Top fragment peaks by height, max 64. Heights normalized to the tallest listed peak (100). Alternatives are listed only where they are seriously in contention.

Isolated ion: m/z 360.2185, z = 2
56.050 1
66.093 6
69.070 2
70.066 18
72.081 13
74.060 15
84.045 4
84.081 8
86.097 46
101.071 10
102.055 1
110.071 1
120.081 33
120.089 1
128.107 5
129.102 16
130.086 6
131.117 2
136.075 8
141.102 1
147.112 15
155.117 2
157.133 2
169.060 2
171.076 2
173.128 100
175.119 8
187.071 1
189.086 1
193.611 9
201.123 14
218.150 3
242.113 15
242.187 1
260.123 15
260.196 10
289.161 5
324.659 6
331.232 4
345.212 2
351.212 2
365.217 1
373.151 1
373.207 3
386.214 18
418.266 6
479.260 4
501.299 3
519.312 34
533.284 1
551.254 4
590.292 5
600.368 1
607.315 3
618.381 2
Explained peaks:
y(1) +K	147.112
y(2) +L	260.196
y(3) +A	331.232
y(4) +S	418.266
y(5) +T	519.312
y(6) +V	618.381
b(2) +TV	201.123
y(1)-H2O	129.102
y(1)-NH3	130.086
y(2)-H2O	242.187
y(5)-H2O	501.299
y(6)-H2O	600.368
a(1)	74.060
a(2)	173.128
precursor-H2O²⁺	351.212
internal-TS-H2O	171.076
internal-TS	189.086
internal-TSA-H2O	242.113
internal-TSA	260.123
internal-TSAL	373.207
imm(V)	72.081
imm(K-NH3)	84.081
imm(L/I)	86.097
What it could be:
1. TVTSALK	0.99
Formula: C31H58N8O11 | Calculated monoisotopic mass: 718.4225 Da | Share of listed intensity explained: 66% | Bond coverage: 6 of 6 | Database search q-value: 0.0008 | Residues the ladder does not order: none

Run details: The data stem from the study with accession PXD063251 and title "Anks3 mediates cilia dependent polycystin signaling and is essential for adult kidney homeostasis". Derived from Mus musculus. The sample: strain: Pkd1 flox/flox; Pax8rtTA; TetOCre; material: primary kidney cell culture; extract: anti-Anks3 immunoprecipitate, 75 kDa gel band. The protease here was trypsin. The data come from Q Exactive Plus.